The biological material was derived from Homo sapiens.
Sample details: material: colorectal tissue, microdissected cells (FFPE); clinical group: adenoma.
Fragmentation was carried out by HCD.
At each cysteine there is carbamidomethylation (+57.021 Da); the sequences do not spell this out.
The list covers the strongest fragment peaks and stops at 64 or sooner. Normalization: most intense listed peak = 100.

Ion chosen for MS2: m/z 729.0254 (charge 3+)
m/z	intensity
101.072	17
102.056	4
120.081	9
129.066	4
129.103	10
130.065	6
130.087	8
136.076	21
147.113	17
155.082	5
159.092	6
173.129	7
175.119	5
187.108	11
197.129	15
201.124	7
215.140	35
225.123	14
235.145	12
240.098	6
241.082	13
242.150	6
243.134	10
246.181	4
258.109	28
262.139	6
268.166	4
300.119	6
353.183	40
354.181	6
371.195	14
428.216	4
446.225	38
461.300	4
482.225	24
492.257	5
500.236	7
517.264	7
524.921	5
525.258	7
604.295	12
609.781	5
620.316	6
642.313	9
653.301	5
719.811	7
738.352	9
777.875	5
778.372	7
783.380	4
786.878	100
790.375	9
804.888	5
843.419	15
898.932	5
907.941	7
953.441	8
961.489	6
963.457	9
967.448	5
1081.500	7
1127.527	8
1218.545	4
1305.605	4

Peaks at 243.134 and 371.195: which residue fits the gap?
A gap of 128.061 fits glutamine (Q), residue mass 128.059.

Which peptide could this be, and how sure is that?
ELQELPGLSHQYWSAPSDK
Chance of being right: 0.99

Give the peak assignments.
immonium Q (101.072) | a1+ (102.056) | y1-H2O+ (129.103) | y1-NH3+ (130.087) | immonium Y (136.076) | y1+ (147.113) | int PG (155.082) | immonium W (159.092) | int LS-CO (173.129) | int LS (201.124) | a2+ (215.140) | b2-H2O+ (225.123) | int QE-H2O (240.098) | int LQ (242.150) | b2+ (243.134) | int QE (258.109) | y2+ (262.139) | int LPG (268.166) | int PSD (300.119) | b3-H2O+ (353.183) | b3+ (371.195) | y4-H2O+ (428.216) | y4+ (446.225) | b4-H2O+ (482.225) | int PGLSH (492.257) | b4+ (500.236) | y5+ (517.264) | y6+ (604.295) | y10++ (609.781) | int PGLSHQ (620.316) | y11++ (653.301) | y13++ (738.352) | y14-H2O++ (777.875) | y14-NH3++ (778.372) | y14++ (786.878) | y7+ (790.375) | y15++ (843.419) | y16-H2O++ (898.932) | y16++ (907.941) | y8+ (953.441) | y17-NH3++ (963.457) | y9+ (1081.500)